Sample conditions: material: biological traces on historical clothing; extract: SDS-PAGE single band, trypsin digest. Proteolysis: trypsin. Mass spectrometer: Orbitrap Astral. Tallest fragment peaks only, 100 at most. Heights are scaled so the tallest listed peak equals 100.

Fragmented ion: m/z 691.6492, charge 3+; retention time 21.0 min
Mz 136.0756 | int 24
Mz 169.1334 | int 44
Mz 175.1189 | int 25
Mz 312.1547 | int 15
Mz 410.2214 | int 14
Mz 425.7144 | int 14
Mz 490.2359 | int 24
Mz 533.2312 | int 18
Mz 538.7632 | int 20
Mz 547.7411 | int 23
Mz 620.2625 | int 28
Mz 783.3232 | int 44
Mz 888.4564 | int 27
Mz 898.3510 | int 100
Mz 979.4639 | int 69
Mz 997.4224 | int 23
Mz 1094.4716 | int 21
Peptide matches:
1. TPGVHVIDC[Carbamidomethyl]PVDYSENDR (probable, 90%)
Monoisotopic mass: 2071.9269 Da
Share of listed intensity explained: 84%
Bond coverage: 8 of 17
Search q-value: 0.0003
Order not fixed by the main ion series: T1-D8, E15-D17
Fragment annotation: y7 898.3510 | b9 979.4639 | y6 783.3232 | y5 620.2625 | y1 175.1189 | b9++ 490.2359 | imm(Y) 136.0756 | y9++ 547.7411 | y8 997.4224 | y9 1094.4716 | b10++ 538.7632 | y4 533.2312 | int(PVD) 312.1547 | b8++ 410.2214